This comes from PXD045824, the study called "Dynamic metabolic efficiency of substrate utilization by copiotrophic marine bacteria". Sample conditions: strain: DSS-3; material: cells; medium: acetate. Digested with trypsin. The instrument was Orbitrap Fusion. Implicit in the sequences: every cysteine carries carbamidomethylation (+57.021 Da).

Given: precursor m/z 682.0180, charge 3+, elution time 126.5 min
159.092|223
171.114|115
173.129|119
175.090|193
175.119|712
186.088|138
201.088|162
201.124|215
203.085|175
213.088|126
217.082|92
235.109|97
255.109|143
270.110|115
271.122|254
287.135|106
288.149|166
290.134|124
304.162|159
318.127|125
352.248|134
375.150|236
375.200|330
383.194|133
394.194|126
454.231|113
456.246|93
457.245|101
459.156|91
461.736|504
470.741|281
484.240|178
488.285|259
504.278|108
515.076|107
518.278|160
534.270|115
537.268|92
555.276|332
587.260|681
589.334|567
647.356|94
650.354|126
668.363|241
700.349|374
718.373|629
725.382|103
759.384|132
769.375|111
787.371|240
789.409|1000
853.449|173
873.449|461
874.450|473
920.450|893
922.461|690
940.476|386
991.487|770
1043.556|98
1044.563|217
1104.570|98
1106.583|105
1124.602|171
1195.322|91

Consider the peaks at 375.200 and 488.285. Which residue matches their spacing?
The difference is 113.085, which corresponds to leucine or isoleucine (L/I), residue mass 113.084.

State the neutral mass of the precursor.
2043.032 Da = 3 × (m/z − 1.00728).

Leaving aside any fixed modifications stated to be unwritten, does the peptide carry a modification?
Negative.

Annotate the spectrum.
[(175.119, "y1+ +R"), (304.162, "y2+ +E"), (375.200, "y3+ +A"), (488.285, "y4+ +L"), (589.334, "y5+ +T"), (718.373, "y6+ +E"), (789.409, "y7+ +A"), (920.450, "y8+ +M"), (991.487, "y9+ +A"), (1104.570, "y10+ +L"), (484.240, "b5+"), (555.276, "b6+ +A"), (668.363, "b7+ +L"), (725.382, "b8+ +G"), (853.449, "b9+ +Q"), (940.476, "b10+ +S"), (1124.602, "b12+ +LA"), (287.135, "y2-NH3+"), (537.268, "b6-H2O+"), (650.354, "b7-H2O+"), (922.461, "b10-H2O+"), (1106.583, "b12-H2O+"), (171.114, "a2+"), (456.246, "a5+"), (173.129, "internal SL-CO"), (175.090, "internal AM-CO"), (186.088, "internal GQ"), (201.088, "internal AE"), (201.124, "internal SL"), (203.085, "internal AM"), (213.088, "internal PD"), (270.110, "internal PDG"), (383.194, "internal PDGI"), (454.231, "internal PDGIA")]

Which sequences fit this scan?
TPDGIALGQSLAMAETLAER (99%)

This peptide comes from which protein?
GST N-terminal domain-containing protein (SPO0403, Q5LWD9, Ruegeria pomeroyi), residues 60 to 79.